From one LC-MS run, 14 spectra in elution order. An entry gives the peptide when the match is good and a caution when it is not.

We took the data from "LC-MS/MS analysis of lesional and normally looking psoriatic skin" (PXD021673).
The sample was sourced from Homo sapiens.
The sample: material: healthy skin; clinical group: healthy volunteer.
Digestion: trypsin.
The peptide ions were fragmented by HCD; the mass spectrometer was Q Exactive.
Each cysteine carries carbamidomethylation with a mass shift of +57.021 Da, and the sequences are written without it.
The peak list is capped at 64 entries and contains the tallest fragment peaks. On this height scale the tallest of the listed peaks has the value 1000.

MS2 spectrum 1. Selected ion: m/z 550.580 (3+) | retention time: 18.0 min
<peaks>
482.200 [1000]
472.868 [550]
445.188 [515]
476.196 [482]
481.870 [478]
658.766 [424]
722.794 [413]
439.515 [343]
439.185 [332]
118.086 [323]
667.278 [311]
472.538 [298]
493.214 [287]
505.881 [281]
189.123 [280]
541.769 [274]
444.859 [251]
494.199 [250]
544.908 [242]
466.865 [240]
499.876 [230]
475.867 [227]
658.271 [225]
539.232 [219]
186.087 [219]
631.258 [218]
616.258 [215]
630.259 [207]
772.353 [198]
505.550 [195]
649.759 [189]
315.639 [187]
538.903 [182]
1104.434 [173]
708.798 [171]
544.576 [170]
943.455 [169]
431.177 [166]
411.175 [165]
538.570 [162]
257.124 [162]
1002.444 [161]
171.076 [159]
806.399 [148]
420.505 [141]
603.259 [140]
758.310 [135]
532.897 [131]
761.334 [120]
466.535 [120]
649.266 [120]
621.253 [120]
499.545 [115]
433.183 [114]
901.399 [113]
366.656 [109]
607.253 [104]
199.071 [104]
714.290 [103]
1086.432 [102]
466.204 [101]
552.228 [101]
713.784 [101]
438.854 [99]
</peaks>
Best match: QSGTHHTESSSHGQAV
How sure: 90%
Matched intensity: 33%
Bonds covered: 7 of 15
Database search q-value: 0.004
Protein: Filaggrin (FLG, P20930)
Termini: one end was not made by the enzyme
Assignments: y1 (118.086), y2 (189.123), b2-NH3 (199.071), int GQA (257.124), b6-H2O^2 (315.639), b7-NH3^2 (366.656), b8-NH3^2 (431.177), b5-H2O (493.214), b5-NH3 (494.199), prec-H2O^3 (544.576), prec-NH3^3 (544.908), b12-NH3^2 (630.259), b6-NH3 (631.258), b13-H2O^2 (658.271), b13-NH3^2 (658.766), b13^2 (667.278), b14-NH3^2 (722.794), b15-NH3^2 (758.310), y15^2 (761.334), y8 (772.353), y9 (901.399), y10 (1002.444)

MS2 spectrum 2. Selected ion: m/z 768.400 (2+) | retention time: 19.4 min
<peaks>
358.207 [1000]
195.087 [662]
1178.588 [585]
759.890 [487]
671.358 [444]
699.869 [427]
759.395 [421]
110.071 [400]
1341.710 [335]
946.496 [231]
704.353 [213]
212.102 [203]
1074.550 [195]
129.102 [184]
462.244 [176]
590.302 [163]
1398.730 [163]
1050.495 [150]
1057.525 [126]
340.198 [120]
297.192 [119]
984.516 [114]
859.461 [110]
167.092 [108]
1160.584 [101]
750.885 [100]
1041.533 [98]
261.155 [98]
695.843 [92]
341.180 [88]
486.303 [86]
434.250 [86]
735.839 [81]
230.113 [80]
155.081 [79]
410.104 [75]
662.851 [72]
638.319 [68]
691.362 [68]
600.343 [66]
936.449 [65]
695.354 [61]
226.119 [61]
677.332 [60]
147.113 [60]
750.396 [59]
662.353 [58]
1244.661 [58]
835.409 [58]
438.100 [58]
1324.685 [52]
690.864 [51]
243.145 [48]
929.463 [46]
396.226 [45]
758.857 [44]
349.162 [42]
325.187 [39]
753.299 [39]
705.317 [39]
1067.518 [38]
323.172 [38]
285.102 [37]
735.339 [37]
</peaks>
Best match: HGPGIQSGTTNKPNK
How sure: 99%
Matched intensity: 85%
Bonds covered: 13 of 14
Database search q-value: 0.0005
Protein: Filamin-A (FLNA, P21333)
Termini: one end was not made by the enzyme
Assignments: imm H (110.071), y1-H2O (129.102), y1 (147.113), int GP (155.081), a2 (167.092), b2 (195.087), int PN (212.102), y2-H2O (243.145), y2 (261.155), int GPGI (325.187), y3-H2O (340.198), y3-NH3 (341.180), b4 (349.162), y3 (358.207), int PGIQ (396.226), a5 (434.250), b5 (462.244), y4 (486.303), b6 (590.302), y5 (600.343), b13^2 (638.319), y13-H2O^2 (662.353), y13-NH3^2 (662.851), y13^2 (671.358), b7 (677.332), y14-H2O^2 (690.864), y14-NH3^2 (691.362), y14^2 (699.869), prec-H2O^2 (759.395), prec-NH3^2 (759.890), b9 (835.409), y8 (859.461), y9-NH3 (929.463), b10 (936.449), y9 (946.496), b11 (1050.495), y10-NH3 (1057.525), y10 (1074.550), b12-H2O (1160.584), b12 (1178.588), y12 (1244.661), y13-NH3 (1324.685), y13 (1341.710), y14 (1398.730)

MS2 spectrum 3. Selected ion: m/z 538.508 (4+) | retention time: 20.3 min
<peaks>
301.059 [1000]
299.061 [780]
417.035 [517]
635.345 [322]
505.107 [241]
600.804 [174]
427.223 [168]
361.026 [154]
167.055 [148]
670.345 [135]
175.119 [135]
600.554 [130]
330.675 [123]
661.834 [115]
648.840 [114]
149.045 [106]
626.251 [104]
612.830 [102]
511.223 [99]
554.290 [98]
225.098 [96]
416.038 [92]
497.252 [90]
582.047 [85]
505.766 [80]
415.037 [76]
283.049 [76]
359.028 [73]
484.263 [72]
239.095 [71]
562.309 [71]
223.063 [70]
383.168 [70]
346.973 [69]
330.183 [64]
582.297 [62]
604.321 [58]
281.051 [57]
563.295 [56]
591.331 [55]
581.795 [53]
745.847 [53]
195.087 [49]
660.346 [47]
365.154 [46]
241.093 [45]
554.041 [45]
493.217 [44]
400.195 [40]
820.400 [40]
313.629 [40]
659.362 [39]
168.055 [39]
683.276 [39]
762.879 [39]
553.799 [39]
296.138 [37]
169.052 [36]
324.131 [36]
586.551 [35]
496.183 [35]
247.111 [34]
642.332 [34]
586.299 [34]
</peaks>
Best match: HSASQDGQ[Deamidated]DTIRGHPGSSRR via the M+1 peak
How sure: 90%
Matched intensity: 17%
Bonds covered: 10 of 19
Protein: Filaggrin (FLG, P20930)
Assignments: y1 (175.119), b2 (225.098), b5-H2O^2 (247.111), b3 (296.138), b6^2 (313.629), y6^2 (330.183), b4-H2O (365.154), b4 (383.168), y8^2 (427.223), b5-H2O (493.217), b5 (511.223), y5 (562.309), b6 (626.251), y6-NH3 (642.332), y6 (659.362), b7 (683.276), y14^2 (762.879), y15^2 (820.400)

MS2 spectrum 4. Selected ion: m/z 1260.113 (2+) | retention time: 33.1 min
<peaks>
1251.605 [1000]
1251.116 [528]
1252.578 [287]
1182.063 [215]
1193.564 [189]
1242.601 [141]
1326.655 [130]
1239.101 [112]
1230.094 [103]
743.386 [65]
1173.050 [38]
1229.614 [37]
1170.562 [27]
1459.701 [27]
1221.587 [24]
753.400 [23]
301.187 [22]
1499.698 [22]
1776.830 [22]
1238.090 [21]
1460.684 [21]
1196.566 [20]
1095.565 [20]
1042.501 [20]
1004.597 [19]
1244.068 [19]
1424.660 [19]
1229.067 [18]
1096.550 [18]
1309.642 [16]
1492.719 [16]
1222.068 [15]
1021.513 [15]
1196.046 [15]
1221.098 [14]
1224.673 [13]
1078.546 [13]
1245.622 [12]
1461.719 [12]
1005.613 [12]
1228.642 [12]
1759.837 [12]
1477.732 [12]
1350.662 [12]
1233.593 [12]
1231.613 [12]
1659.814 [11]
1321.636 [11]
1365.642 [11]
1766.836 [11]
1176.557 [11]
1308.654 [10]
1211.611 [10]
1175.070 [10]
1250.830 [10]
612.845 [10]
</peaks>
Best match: GASGPAGVRGPNGDAGRP[Oxidation]GEP[Oxidation]GLMGPR
How sure: 30%
Next best: GASGPAGVRGPNGDAGRP[Oxidation]GEPGLM[Oxidation]GPR, 5%
Assignments (top candidate): y7 (743.386), b9 (753.400), b12 (1021.513), y10 (1042.501), b13 (1078.546), b26^2 (1173.050), b14-NH3 (1176.557), b14 (1193.564), y26^2 (1231.613), prec-H2O^2 (1251.116), prec-NH3^2 (1251.605), y13-H2O (1308.654), y13-NH3 (1309.642), b16 (1321.636), y13 (1326.655), y14-NH3 (1424.660), b17-H2O (1459.701), b17-NH3 (1460.684), b17 (1477.732), b20-NH3 (1759.837), y18 (1766.836), b20 (1776.830)

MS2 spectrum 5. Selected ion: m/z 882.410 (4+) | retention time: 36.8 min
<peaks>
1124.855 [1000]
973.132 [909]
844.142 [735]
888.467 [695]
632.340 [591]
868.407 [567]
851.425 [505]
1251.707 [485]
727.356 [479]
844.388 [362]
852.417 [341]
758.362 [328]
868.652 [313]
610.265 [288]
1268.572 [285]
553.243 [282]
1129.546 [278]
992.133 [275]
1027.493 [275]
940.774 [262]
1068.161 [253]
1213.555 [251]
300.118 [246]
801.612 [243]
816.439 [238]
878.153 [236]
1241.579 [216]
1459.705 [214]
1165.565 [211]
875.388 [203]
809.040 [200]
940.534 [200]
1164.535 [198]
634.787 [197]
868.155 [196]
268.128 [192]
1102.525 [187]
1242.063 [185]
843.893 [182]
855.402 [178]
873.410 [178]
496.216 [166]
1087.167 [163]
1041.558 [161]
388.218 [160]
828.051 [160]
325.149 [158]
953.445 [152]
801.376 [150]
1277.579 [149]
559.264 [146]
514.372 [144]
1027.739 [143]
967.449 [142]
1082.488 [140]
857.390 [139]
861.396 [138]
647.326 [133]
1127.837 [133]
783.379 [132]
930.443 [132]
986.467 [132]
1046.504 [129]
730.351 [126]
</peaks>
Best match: GP[Oxidation]PGPMGPPGLAGPP[Oxidation]GESGREGAPGAEGSP[Oxidation]GRDGSP[Oxidation]GAK
How sure: 30%
Next best: GP[Oxidation]PGPMGPPGLAGPP[Oxidation]GESGREGAP[Oxidation]GAEGSPGRDGSP[Oxidation]GAK, 5%
Assignments (top candidate): b3 (268.128), int P[Oxidation]GE (300.118), b4 (325.149), y4 (388.218), b6 (553.243), y12^2 (559.264), b7 (610.265), y26^3 (809.040), y27^3 (828.051), b10 (861.396), y38^4 (868.155), y38^4 M+1 (868.407), y38^4 M+2 (868.652), prec-NH3^4 (878.153), y31^3 (940.774), y32^3 (973.132), y33^3 (992.133), b12-H2O (1027.493), y35^3 (1068.161), y36^3 (1087.167), b13 (1102.525), y25^2 (1164.535), y27^2 (1241.579), b29-H2O^2 (1268.572), b29^2 (1277.579)

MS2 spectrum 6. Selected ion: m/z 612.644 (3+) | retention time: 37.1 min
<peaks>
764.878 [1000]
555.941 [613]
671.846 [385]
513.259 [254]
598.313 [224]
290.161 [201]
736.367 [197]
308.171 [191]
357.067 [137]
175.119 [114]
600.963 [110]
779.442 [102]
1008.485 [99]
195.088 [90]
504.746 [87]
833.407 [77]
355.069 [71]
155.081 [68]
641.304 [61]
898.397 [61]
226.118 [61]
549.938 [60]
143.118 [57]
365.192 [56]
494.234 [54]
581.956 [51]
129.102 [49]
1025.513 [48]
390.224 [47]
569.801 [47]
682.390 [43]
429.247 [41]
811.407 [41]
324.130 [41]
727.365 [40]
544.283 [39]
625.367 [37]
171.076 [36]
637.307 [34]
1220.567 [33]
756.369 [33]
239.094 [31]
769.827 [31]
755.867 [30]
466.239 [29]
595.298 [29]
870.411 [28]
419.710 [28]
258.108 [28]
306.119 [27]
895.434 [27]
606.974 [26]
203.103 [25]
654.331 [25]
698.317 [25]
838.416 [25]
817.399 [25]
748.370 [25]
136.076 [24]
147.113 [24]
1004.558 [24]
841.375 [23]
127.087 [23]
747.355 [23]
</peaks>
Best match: GLHGEFGLP[Oxidation]GP[Oxidation]AGPRGER
How sure: 35%
Assignments: int GP-CO (127.087), a2 (143.118), int GP (155.081), int P[Oxidation]G (171.076), y1 (175.119), int HG (195.088), int AGP (226.118), b3-H2O (290.161), int HGE-H2O (306.119), b3 (308.171), int HGE (324.130), b4 (365.192), y8-NH3^2 (419.710), a5 (466.239), b5 (494.234), y10-NH3^2 (504.746), y10^2 (513.259), y16^3 (555.941), y11^2 (569.801), y12^2 (598.313), b6 (641.304), y6-NH3 (654.331), y13^2 (671.846), y14-H2O^2 (727.365), y14^2 (736.367), y15-H2O^2 (755.867), y15-NH3^2 (756.369), y15^2 (764.878), b8 (811.407), y16^2 (833.407), y8-NH3 (838.416), y9-NH3 (895.434), y10-NH3 (1008.485), y10 (1025.513)

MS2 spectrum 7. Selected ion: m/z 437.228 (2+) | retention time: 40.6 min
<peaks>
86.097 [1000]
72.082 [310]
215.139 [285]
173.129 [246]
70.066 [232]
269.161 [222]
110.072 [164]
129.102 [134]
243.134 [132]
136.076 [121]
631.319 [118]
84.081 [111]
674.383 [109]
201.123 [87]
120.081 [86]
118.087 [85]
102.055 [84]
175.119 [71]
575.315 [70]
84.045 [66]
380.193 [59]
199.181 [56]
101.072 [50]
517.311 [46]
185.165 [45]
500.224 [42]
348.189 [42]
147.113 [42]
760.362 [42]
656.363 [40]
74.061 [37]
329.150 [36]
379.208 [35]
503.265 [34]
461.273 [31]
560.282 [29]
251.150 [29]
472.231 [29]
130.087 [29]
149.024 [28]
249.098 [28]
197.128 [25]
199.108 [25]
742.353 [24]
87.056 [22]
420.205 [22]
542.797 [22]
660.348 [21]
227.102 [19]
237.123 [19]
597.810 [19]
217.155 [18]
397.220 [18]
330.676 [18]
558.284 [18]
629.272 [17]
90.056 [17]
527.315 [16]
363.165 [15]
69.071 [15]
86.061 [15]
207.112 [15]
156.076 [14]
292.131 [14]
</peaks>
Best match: LEAYQHL
How sure: 99%
Matched intensity: 51%
Bonds covered: 6 of 6
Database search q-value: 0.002
Termini: one end was not made by the enzyme
Assignments: imm E-H2O (84.045), imm L/I (86.097), imm Q (101.072), imm E (102.055), imm H (110.072), imm Y (136.076), a2 (215.139), b2 (243.134), y2-H2O (251.150), y2 (269.161), int YQ (292.131), b6-NH3^2 (363.165), y3-H2O (379.208), y3-NH3 (380.193), y3 (397.220), int AYQH (500.224), y4 (560.282), y5 (631.319), b6 (742.353), y6 (760.362)

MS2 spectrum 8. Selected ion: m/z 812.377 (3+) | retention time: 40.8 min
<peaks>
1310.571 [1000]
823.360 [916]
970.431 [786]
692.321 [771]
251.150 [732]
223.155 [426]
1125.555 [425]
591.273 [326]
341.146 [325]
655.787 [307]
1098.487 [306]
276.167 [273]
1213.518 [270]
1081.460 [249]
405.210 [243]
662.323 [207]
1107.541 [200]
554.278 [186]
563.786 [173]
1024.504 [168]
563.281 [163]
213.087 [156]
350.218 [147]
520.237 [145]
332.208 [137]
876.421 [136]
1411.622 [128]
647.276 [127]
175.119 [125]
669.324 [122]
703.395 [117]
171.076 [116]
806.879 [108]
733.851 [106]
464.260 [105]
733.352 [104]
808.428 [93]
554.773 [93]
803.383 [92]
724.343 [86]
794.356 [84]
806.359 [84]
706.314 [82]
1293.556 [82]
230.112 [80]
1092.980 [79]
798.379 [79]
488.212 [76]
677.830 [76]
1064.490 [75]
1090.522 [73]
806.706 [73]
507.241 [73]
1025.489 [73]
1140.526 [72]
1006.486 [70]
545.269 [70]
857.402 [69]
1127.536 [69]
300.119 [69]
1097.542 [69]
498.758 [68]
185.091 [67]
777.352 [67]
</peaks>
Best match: HLVNKESSETPDQFMTADETR
How sure: 99%
Matched intensity: 87%
Bonds covered: 16 of 20
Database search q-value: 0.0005
Protein: CD44 antigen (CD44, P16070)
Termini: one end was not made by the enzyme
Assignments: y1 (175.119), int PD-CO (185.091), int PD (213.087), a2 (223.155), b2 (251.150), y2 (276.167), b3-H2O (332.208), int PDQ (341.146), b3 (350.218), y3 (405.210), b4 (464.260), int PDQF (488.212), y4 (520.237), b10-H2O^2 (554.278), b10-NH3^2 (554.773), b10^2 (563.281), b10^2 M+1 (563.786), y5 (591.273), y11-NH3^2 (647.276), y11^2 (655.787), b12^2 (669.324), y6 (692.321), b6-H2O (703.395), y12^2 (706.314), b13-H2O^2 (724.343), b13^2 (733.352), b13^2 M+1 (733.851), b14-NH3^2 (798.379), prec-NH3^3 (806.706), b14^2 (806.879), b7 (808.428), y7 (823.360), y8 (970.431), b9-H2O (1006.486), b9 (1024.504), y9-NH3 (1081.460), y19^2 (1092.980), y9 (1098.487), b10-H2O (1107.541), b10 (1125.555), y20-H2O^2 (1140.526), y10 (1213.518), y11-NH3 (1293.556), y11 (1310.571), y12 (1411.622)

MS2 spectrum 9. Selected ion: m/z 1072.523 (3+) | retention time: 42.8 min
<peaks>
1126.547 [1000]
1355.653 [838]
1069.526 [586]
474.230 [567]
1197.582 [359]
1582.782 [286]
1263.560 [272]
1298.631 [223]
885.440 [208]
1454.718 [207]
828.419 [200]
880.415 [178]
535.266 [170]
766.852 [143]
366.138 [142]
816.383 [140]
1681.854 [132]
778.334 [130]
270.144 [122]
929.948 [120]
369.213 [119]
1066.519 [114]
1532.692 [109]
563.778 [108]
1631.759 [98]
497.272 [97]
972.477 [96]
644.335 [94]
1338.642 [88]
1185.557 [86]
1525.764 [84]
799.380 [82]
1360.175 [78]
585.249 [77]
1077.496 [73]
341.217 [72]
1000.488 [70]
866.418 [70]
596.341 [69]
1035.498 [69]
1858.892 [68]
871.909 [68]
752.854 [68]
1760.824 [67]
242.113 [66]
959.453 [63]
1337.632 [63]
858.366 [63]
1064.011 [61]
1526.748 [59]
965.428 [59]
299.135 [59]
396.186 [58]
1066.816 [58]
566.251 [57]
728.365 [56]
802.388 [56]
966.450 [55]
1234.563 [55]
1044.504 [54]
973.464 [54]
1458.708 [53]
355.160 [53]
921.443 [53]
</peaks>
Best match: YYIGFRYVHPLTEEAIEEMERDGLER
How sure: 20%
Next best: GTVPDDAVEALADSLGKKEADPEDGKPVM[Oxidation]DK via the M+2 peak, 5%
Assignments (top candidate): a2 (299.135), y6-NH3 (728.365), prec-H2O^3 (1066.519), y18^2 (1077.496), y10 (1263.560), y22^2 (1360.175), y25^2 (1526.748)

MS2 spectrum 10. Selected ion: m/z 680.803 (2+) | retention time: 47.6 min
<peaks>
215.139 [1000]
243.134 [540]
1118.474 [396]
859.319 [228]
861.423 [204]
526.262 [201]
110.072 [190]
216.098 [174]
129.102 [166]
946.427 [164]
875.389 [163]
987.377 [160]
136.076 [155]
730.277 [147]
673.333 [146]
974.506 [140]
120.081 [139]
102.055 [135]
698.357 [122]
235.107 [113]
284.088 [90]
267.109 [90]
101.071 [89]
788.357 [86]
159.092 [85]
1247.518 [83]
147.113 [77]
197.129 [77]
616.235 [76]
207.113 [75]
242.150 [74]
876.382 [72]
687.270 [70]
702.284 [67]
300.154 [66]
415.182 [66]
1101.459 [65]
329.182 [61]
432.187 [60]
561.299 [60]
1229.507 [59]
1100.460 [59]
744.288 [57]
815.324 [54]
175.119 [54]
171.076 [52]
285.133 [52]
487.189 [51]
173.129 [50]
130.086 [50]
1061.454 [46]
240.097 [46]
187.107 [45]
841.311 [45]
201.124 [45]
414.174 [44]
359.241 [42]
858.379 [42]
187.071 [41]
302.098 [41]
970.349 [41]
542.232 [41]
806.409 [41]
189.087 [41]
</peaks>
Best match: LEGDASDFHEQI
How sure: 99%
Matched intensity: 57%
Bonds covered: 9 of 11
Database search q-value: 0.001
Protein: Myosin-11 (MYH11, P35749)
Termini: one end was not made by the enzyme
Assignments: imm Q (101.071), imm E (102.055), imm H (110.072), imm F (120.081), int EG (187.071), a2 (215.139), y2-H2O (242.150), b2 (243.134), int HE (267.109), int EGD-H2O (284.088), int FH (285.133), b3 (300.154), int EGD (302.098), int FHE (414.174), b4 (415.182), y4 (526.262), int FHEQ (542.232), y5 (673.333), y6 (788.357), y7 (875.389), y8 (946.427), y9 (1061.454), y10-H2O (1100.460), y10-H2O M+1 (1101.459), y10 (1118.474), b11 (1229.507), y11 (1247.518)

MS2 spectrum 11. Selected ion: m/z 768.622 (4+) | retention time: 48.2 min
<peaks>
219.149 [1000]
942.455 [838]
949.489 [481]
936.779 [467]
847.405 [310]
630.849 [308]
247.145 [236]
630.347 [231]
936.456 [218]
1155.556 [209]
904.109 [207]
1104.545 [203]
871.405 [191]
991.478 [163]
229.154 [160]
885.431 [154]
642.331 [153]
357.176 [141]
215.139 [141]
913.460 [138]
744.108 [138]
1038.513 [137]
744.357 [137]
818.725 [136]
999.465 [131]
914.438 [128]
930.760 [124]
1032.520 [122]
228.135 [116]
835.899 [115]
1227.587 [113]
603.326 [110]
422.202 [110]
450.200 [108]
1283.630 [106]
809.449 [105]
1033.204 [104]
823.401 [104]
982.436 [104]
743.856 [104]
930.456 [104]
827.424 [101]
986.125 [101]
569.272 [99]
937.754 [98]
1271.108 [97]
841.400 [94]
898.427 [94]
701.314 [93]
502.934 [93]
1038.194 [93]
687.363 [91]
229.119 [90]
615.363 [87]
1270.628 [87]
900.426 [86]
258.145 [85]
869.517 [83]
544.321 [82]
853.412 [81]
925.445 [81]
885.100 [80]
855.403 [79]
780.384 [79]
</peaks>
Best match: VFN[Deamidated]GLSNMGSHTGKELDKGVQGLNHGMDK
How sure: 50%
Next best: VFNGLSN[Deamidated]MGSHTGKELDKGVQGLNHGMDK, 45%
Protein: Suprabasin (SBSN, Q6UWP8)
Assignments (top candidate): a2 (219.149), int VQ (228.135), int LD (229.119), b2 (247.145), int KE (258.145), y4 (450.200), y11-H2O^2 (569.272), y12^2 (642.331), y6 (701.314), y28^4 (743.856), y28^4 M+1 (744.108), y28^4 M+2 (744.357), y22^3 (780.384), y24^3 (847.405), y8-H2O (853.412), y8 (871.405), y25^3 (885.100), y25^3 M+1 (885.431), y26^3 (904.109), y17^2 (913.460), y27^3 (942.455), y9-NH3 (982.436), y28^3 (991.478), y9 (999.465), y19^2 (1032.520), y21^2 (1104.545), y11 (1155.556), y24^2 (1270.628), y12 (1283.630)

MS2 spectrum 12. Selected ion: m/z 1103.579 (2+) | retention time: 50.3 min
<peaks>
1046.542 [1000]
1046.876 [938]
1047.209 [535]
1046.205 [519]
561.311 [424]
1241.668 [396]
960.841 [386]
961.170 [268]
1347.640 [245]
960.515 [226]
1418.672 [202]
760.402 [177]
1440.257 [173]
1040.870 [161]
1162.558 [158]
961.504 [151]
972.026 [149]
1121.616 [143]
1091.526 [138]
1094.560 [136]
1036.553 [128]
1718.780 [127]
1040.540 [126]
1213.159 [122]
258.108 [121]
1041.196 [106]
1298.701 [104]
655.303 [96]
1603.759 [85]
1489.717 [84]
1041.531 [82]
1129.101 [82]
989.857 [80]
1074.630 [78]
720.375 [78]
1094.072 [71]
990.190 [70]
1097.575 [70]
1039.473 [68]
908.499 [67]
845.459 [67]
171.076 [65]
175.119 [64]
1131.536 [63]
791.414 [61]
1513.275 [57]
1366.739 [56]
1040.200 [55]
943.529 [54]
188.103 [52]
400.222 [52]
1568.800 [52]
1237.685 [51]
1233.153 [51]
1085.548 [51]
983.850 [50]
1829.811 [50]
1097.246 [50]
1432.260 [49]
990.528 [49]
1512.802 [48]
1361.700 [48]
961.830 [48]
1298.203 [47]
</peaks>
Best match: HLRVNQNLVYESGSLNFSK via the M+1 peak
How sure: 40%
Assignments: y13-H2O^2 (720.375), b9 (1074.630), prec-H2O^2 (1094.072), prec-NH3^2 (1094.560), y10 (1131.536), b10 (1237.685), b11 (1366.739)

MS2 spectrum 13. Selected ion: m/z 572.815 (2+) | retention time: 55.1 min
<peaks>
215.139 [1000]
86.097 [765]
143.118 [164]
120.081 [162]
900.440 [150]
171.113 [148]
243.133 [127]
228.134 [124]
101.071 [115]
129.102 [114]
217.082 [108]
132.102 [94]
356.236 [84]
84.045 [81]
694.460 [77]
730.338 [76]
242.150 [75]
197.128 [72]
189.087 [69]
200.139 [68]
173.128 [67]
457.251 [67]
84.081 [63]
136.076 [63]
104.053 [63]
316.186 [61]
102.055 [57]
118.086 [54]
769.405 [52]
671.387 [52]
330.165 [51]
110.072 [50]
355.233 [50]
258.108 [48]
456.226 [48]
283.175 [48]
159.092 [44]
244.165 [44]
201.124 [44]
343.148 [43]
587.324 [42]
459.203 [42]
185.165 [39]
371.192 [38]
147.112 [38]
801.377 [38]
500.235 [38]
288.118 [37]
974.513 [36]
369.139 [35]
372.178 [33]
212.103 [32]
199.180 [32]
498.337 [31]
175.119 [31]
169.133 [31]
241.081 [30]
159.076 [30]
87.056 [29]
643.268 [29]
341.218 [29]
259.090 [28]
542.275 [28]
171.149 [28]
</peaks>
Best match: VAGMAKPNMII
How sure: 70%
Assignments: imm K-NH3 (84.081), imm L/I (86.097), imm N (87.056), imm M (104.053), y1 (132.102), a2 (143.118), b2 (171.113), a3 (200.139), b3 (228.134), int PNMI (456.226), y5 (587.324), b8 (769.405), b9 (900.440), y9 (974.513)

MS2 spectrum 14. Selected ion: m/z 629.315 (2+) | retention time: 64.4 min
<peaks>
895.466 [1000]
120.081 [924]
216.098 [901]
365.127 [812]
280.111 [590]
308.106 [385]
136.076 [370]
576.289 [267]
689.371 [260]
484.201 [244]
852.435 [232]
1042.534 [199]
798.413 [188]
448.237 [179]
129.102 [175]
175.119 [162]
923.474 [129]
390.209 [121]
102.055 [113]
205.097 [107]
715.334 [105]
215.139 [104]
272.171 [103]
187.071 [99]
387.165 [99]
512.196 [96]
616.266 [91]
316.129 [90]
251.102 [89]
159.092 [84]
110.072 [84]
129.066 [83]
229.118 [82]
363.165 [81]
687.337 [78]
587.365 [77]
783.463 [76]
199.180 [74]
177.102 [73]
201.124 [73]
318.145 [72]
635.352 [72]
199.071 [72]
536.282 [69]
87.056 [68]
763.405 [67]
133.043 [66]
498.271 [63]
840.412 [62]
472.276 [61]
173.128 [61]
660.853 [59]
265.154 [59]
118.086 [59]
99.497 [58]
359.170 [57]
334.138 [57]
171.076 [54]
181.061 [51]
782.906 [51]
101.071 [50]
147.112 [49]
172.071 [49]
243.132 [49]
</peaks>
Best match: TNFPYVRDFV
How sure: 99%
Matched intensity: 41%
Bonds covered: 7 of 9
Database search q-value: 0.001
Protein: Collagen alpha-3(VI) chain (COL6A3, P12111)
Termini: one end was not made by the enzyme
Assignments: imm N (87.056), y1 (118.086), imm F (120.081), imm Y (136.076), b2-NH3 (199.071), b2 (216.098), y2 (265.154), int NFP (359.170), b3 (363.165), y7^2 (448.237), y4 (536.282), y5 (635.352), y6 (798.413), y7 (895.466), y8 (1042.534)